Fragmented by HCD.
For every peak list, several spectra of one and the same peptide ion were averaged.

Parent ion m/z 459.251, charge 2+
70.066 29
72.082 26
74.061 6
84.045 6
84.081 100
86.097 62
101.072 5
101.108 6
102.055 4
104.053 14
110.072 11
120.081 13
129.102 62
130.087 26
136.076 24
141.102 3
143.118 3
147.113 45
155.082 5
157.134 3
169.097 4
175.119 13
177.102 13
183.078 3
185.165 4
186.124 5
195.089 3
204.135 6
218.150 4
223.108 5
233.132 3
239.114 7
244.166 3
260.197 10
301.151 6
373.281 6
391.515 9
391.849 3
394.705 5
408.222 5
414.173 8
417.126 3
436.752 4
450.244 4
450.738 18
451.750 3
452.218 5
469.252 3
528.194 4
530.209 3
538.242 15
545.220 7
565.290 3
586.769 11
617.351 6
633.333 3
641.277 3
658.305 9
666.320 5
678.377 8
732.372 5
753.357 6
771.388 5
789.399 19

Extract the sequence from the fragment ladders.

With a charge of 2+, the precursor at m/z 459.251 amounts to 916.487 Da as a neutral molecule.

From a start of water plus a proton (19.018), the y ions read from the C-terminal end:
y1 147.113: +128.095 = K
y2 260.197: +113.084 = L/I
y3 373.281: +113.084 = L/I
y5 617.351: +244.070 = a gap that fits D + E, or M(+15.99) + P (order open)
y6 732.372: +115.021 = tentatively D
y7 789.399: +57.027 = G
Last y ion to MH+: 128.10 = K

b ions, from the N-terminus, starting at a proton (1.007):
b2 186.124: +185.117 = a gap that fits G + K (order open)
b3 301.151: +115.027 = tentatively D
b5 545.220: +244.069 = a gap that fits D + E, or M(+15.99) + P (order open)
b6 658.305: +113.085 = L/I
b7 771.388: +113.083 = L/I
Remainder from the last b ion to MH+ minus water: 128.10 = K

Result: KG{115.027}{244.069}LLK, incomplete where a mass is shown. L is written for L/I.

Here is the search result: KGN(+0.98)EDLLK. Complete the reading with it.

- N(+0.98): calculated 115.027, observed 115.027
- ED: calculated 244.070, observed 244.069
Whole peptide: calculated 916.487 Da, measured 916.487.

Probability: 99%
Matched peaks: {"147.113": "y(1) +K", "260.197": "y(2) +L", "373.281": "y(3) +L", "617.351": "y(5) +ED", "732.372": "y(6) +N(+0.98)", "789.399": "y(7) +G", "186.124": "b(2) +KG", "301.151": "b(3) +N(+0.98)", "545.220": "b(5) +ED", "658.305": "b(6) +L", "771.388": "b(7) +L", "129.102": "y(1)-H2O", "130.087": "y(1)-NH3", "169.097": "b(2)-NH3", "528.194": "b(5)-NH3", "641.277": "b(6)-NH3", "101.108": "a(1)", "450.244": "prec-H2O++", "450.738": "prec-NH3++", "417.126": "internal-GN(+0.98)ED", "84.045": "immonium E-H2O", "84.081": "immonium K-NH3", "86.097": "immonium L/I", "102.055": "immonium E"}